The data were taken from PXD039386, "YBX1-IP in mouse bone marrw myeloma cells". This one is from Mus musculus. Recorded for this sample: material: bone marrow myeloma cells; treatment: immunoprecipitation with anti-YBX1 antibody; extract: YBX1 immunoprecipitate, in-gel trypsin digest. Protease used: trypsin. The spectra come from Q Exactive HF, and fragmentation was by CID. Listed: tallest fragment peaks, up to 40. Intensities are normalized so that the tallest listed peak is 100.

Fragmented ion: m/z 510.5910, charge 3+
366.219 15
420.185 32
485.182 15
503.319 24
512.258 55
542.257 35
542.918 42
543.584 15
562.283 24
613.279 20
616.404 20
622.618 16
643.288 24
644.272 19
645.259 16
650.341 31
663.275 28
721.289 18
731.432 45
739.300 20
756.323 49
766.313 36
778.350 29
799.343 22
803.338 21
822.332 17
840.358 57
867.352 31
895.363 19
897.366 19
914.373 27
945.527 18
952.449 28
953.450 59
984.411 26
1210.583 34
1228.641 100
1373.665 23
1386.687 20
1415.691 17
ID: TEAPE(+57.02)DVDLDLKK
Posterior probability: 60%
Alternative assignments: (+57.02)-TEAPEDVDLDLKK 5%
Measured neutral mass: 1528.751 Da
Ions assigned (best match):
366.219 15 y6 2+
420.185 32 unknown
485.182 15 unknown
503.319 24 y4
512.258 55 unknown
542.257 35 unknown
542.918 42 unknown
543.584 15 unknown
562.283 24 unknown
613.279 20 unknown
616.404 20 y5
622.618 16 unknown
643.288 24 unknown
644.272 19 unknown
645.259 16 unknown
650.341 31 y11 2+
663.275 28 unknown
721.289 18 unknown
731.432 45 y6
739.300 20 unknown
756.323 49 unknown
766.313 36 unknown
778.350 29 unknown
799.343 22 b7
803.338 21 unknown
822.332 17 unknown
840.358 57 unknown
867.352 31 unknown
895.363 19 unknown
897.366 19 unknown
914.373 27 b8
945.527 18 y8
952.449 28 unknown
953.450 59 unknown
984.411 26 unknown
1210.583 34 unknown
1228.641 100 y10
1373.665 23 unknown
1386.687 20 unknown
1415.691 17 unknown